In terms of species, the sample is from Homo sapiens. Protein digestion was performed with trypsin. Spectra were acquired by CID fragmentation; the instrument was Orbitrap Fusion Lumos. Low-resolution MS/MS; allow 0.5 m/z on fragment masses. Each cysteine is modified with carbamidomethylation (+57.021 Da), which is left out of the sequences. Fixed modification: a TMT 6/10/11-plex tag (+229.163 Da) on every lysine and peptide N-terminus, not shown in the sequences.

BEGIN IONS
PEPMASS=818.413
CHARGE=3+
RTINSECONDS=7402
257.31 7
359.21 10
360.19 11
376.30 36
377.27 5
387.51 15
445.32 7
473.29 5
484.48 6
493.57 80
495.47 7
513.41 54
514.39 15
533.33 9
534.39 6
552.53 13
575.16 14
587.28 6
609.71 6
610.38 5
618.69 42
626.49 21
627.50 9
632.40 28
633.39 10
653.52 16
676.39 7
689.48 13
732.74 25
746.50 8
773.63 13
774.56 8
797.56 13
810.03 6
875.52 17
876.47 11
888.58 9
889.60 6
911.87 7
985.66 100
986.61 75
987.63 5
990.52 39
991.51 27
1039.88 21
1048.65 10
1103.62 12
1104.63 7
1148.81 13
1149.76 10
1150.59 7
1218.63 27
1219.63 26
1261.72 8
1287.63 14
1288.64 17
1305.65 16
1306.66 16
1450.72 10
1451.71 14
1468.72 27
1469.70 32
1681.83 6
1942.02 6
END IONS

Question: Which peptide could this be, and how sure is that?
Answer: ESSVGGEDLDSYPDFLHK
Estimated confidence: 0.99
Not ruled out: none found

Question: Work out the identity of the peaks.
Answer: y6 at 985.66, y6²⁺ at 493.57, y6 iso1 at 986.61, y2 at 513.41, y8²⁺ at 618.69, b8 at 990.52, y1 at 376.30, b4 at 632.40, b10 at 1218.63, b8 iso1 at 991.51, b12 at 1468.72, b10 iso1 at 1219.63, y10²⁺ at 732.74, y3 at 626.49, b17²⁺ at 1039.88, b7 at 875.52, b11 iso1 at 1306.66, b11²⁺ at 653.52, b11 at 1305.65, y4²⁺ at 387.51, y2 iso1 at 514.39, y7²⁺ at 575.16, b11-H2O at 1287.63, y4 at 773.63, b9²⁺ at 552.53, y7 at 1148.81, b5 at 689.48, b9 at 1103.62, b7 iso1 at 876.47, b12-H2O at 1450.72, b1 at 359.21, b4 iso1 at 633.39, y7 iso1 at 1149.76, y3 iso1 at 627.50, y5 at 888.58, b3 at 533.33, y4 iso1 at 774.56, b6 at 746.50, y2-H2O at 495.47, b9 iso1 at 1104.63, y2²⁺ at 257.31, y14²⁺ at 911.87, y5 iso1 at 889.60, y1 iso1 at 377.27

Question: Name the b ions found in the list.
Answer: b1, b3, b4, b5, b6, b7, b8, b9, b10, b11, b12 and b17.

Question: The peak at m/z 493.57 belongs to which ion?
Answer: The signal at m/z 493.57 is annotated y6²⁺: the last 6 residues (PDFLHK), charge 2+.